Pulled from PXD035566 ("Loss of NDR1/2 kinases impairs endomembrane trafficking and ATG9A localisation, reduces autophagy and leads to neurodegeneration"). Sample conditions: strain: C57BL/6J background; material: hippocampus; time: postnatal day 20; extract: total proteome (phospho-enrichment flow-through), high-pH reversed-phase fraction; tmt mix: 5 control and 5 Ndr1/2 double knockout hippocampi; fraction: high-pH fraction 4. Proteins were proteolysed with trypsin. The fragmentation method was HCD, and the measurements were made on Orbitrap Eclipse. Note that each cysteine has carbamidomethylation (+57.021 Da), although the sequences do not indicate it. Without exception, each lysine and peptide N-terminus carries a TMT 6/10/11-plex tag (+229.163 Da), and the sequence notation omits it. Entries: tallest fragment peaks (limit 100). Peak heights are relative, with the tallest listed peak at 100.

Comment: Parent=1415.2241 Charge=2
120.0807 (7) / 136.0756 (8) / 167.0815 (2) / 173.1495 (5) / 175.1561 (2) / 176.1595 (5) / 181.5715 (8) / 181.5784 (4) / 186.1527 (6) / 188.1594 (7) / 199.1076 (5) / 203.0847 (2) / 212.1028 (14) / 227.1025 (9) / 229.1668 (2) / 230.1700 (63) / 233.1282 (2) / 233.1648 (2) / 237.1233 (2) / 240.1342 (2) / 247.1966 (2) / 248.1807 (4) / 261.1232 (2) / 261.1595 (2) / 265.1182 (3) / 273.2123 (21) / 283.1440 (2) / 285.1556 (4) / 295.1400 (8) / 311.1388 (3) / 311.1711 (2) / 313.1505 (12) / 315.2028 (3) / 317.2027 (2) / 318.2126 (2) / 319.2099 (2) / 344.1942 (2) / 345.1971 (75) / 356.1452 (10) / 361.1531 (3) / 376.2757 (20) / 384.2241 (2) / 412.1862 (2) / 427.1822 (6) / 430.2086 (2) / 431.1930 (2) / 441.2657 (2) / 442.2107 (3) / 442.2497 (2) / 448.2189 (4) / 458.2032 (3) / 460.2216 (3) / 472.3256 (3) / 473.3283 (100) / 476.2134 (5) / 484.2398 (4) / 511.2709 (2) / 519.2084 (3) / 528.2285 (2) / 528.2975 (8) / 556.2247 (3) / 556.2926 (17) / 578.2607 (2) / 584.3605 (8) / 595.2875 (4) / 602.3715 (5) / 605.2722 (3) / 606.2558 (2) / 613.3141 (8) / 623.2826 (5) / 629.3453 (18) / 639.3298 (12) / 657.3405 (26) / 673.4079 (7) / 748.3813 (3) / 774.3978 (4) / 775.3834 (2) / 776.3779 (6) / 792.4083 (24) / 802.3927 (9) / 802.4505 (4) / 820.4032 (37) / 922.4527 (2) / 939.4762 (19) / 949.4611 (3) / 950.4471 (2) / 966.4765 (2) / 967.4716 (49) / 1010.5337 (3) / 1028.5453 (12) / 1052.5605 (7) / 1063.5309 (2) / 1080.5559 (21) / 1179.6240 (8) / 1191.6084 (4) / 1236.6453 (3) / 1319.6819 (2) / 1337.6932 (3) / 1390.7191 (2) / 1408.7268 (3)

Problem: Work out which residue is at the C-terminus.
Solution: Lysine (K).

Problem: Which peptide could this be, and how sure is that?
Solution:
1. DPNTYFIVGTAMVYPEEAEPK [very strong]

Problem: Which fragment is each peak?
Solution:
immonium F	120.0807
immonium Y	136.0756
int. PE-CO	199.1076
int. AM	203.0847
int. PN	212.1028
int. PE	227.1025
tag ion	230.1700
int. YP-CO	233.1282
int. FI-CO	233.1648
int. TY-CO	237.1233
int. YP	261.1232
int. FI	261.1595
int. TY	265.1182
int. YF-CO	283.1440
int. PNT-H2O	295.1400
int. YF	311.1388
int. PNT	313.1505
a1	317.2027
b1	345.1971
int. PEE	356.1452
int. GTAM	361.1531
y1	376.2757
int. TYF	412.1862
int. PEEA	427.1822
b2	442.2497
y2	473.3283
int. PNTY	476.2134
int. YPEE	519.2084
a3	528.2975
int. PEEAE	556.2247
b3	556.2926
y3-H2O	584.3605
y3	602.3715
int. PNTYF	623.2826
a4	629.3453
b4-H2O	639.3298
b4	657.3405
y4	673.4079
a5	792.4083
b5-H2O	802.3927
y5	802.4505
b5	820.4032
a6	939.4762
b6-H2O	949.4611
b6-NH3	950.4471
b6	967.4716
y7-H2O	1010.5337
y7	1028.5453
a7	1052.5605
b7-NH3	1063.5309
b7	1080.5559
b8	1179.6240
y8	1191.6084
b9	1236.6453
b10-H2O	1319.6819
b10	1337.6932
b11-H2O	1390.7191
b11	1408.7268